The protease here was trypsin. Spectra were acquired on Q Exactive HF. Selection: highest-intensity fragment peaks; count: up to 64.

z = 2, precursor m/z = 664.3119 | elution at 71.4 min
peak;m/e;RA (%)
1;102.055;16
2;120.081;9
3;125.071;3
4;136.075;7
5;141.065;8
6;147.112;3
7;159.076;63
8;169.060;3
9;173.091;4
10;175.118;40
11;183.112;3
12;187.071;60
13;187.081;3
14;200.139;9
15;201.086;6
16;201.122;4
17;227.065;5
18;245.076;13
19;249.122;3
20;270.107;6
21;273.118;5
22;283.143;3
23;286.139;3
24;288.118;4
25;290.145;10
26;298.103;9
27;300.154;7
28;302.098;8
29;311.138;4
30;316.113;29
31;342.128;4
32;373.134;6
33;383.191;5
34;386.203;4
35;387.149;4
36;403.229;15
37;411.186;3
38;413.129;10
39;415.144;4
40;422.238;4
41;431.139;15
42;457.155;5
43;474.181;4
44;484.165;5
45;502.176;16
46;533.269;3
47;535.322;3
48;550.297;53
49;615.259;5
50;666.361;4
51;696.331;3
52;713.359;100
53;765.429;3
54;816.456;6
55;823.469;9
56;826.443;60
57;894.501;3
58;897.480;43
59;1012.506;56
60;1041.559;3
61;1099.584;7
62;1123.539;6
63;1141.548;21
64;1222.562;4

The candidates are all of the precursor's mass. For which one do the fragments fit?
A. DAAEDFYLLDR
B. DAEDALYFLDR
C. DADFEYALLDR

Option: B; peptide: DAEDALYFLDR. The b and y ions that match come to 8 for A, 14 for B and 6 for C.

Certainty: very high, 99%
Annotated peaks: 102.055 (Imm-E); 120.081 (Imm-F); 136.075 (Imm-Y); 159.076 (a2); 169.060 (b2-H2O); 173.091 (int(AE-CO)); 175.118 (y1); 187.071 (b2); 201.086 (int(AE)); 227.065 (int(ED-H2O)); 245.076 (int(ED)); 273.118 (y2-NH3); 283.143 (int(YF-CO)); 288.118 (a3); 290.145 (y2); 298.103 (b3-H2O); 300.154 (int(DAL)); 311.138 (int(YF)); 316.113 (b3); 386.203 (y3-NH3); 387.149 (int(AEDA)); 403.229 (y3); 413.129 (b4-H2O); 431.139 (b4); 474.181 (a5); 484.165 (b5-H2O); 502.176 (b5); 533.269 (y4-NH3); 550.297 (y4); 615.259 (b6); 696.331 (y5-NH3); 713.359 (y5); 826.443 (y6); 897.480 (y7); 1012.506 (y8); 1123.539 (y9-H2O); 1141.548 (y9)